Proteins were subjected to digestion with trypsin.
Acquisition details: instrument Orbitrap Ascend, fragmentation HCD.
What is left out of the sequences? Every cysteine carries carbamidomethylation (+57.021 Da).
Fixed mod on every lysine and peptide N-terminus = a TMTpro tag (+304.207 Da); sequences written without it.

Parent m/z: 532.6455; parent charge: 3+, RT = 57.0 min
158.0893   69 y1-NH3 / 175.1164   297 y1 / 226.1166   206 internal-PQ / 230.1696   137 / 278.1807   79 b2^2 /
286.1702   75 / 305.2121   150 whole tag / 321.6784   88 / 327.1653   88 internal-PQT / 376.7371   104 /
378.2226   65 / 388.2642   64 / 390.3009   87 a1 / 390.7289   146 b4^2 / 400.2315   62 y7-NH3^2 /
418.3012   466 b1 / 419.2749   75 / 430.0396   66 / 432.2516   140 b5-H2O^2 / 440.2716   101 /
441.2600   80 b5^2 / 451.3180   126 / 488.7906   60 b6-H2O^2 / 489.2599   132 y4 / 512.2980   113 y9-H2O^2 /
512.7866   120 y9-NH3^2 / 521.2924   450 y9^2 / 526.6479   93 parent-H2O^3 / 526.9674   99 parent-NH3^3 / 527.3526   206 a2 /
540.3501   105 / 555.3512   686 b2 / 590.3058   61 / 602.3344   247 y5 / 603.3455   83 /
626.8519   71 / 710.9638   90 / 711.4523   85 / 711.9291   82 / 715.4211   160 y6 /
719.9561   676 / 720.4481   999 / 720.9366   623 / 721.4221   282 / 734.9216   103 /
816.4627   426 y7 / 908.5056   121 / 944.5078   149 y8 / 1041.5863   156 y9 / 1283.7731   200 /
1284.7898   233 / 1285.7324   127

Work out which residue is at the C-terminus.
That is arginine (R).

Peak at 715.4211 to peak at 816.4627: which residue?
The match is threonine (T): gap 101.0416, residue mass 101.0477.

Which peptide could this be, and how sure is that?
#1 IHPQTIIAGWR | 99%

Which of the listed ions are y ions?
y1, y4, y5, y6, y7, y8 and y9.